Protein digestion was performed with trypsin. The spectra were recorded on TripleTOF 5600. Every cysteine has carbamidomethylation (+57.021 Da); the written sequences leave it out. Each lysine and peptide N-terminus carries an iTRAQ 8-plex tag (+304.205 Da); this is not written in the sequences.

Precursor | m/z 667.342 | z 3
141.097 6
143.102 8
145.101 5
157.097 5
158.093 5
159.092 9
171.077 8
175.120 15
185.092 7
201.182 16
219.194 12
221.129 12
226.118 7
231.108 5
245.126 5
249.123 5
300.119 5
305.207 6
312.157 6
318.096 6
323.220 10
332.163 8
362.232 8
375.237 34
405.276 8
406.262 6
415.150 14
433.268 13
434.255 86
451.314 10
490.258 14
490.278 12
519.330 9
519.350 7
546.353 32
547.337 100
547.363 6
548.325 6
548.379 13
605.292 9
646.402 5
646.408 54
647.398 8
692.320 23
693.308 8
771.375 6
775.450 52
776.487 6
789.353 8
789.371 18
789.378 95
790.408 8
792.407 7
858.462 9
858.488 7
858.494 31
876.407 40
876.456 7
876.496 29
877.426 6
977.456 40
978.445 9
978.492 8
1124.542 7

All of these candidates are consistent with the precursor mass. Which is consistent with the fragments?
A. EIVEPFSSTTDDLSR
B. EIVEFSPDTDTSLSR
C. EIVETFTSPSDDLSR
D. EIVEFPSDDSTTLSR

C.

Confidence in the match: 99%
Peak labels:
mz,ion
157.097,int. SP-28
158.093,y1-17
175.120,y1
185.092,int. SP
221.129,int. TF-28
245.126,y2-17
249.123,int. TF
300.119,int. PSD
375.237,y3
406.262,a1
415.150,int. PSDD
434.255,b1
490.258,y4
519.350,a2
547.337,b2
605.292,y5
646.408,b3
692.320,y6
771.375,y7-18
775.450,b4
789.371,y7
858.488,b5-18
876.407,y8
876.496,b5
977.456,y9
1124.542,y10